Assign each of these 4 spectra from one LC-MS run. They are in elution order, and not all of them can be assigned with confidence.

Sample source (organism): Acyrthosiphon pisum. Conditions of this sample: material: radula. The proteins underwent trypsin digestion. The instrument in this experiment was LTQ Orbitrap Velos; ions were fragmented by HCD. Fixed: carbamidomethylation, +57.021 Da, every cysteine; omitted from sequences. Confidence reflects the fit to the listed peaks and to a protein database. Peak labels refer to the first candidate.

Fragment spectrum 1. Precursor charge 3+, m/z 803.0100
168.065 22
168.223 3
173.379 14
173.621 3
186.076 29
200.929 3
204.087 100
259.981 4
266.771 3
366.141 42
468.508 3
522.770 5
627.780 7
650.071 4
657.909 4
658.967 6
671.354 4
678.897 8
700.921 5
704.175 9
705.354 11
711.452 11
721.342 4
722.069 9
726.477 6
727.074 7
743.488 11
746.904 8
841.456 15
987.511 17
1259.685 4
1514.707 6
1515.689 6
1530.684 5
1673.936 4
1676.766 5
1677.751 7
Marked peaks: nothing assigned
ID: unassigned
Neutral mass: 2406.008 Da

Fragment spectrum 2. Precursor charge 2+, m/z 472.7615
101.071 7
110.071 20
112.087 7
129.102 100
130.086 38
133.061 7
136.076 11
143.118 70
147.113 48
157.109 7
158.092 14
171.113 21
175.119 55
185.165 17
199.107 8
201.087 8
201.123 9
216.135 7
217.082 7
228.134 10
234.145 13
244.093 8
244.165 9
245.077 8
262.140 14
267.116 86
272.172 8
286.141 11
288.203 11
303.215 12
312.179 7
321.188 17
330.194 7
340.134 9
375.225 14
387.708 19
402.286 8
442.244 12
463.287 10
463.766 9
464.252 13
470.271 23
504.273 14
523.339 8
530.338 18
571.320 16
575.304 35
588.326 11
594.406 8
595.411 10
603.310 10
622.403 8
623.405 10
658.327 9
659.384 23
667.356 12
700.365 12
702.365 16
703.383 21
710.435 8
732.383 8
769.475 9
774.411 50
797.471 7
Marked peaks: nothing assigned
ID: unassigned
Neutral mass: 943.508 Da

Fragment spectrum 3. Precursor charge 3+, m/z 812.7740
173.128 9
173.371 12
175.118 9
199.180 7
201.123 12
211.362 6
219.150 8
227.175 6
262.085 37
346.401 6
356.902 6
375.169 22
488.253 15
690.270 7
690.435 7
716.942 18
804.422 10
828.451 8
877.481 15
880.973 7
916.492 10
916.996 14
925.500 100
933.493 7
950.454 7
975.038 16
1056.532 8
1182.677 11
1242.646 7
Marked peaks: y_1 +R at 175.118, y_10 at 1242.646, y_15^2+ at 828.451, y_17^2+ +PP at 925.500, y_18^2+ +V at 975.038, b_2 +NM(ox) at 262.085, b_3 +L at 375.169, b_4 +I at 488.253, y_17-18^2+ at 916.492, internal-LI-28 at 199.180, internal-LI at 227.175, y_17-18^2+ M+1 at 916.996
ID: NM(ox)LIVPPGSGIVHQVNLEYLAR
Estimated confidence: fairly high, 90%
Other candidates: n/a
PTMs: oxidation on M2
Share of listed intensity explained: 62%
Neutral mass: 2435.300 Da

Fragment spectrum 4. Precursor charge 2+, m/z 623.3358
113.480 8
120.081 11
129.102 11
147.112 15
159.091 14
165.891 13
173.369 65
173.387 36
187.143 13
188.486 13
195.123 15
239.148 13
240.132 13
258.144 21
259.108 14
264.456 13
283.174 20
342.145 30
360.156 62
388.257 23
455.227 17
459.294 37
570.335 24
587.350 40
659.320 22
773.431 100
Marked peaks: nothing assigned
ID: no peptide assigned
Neutral mass: 1244.657 Da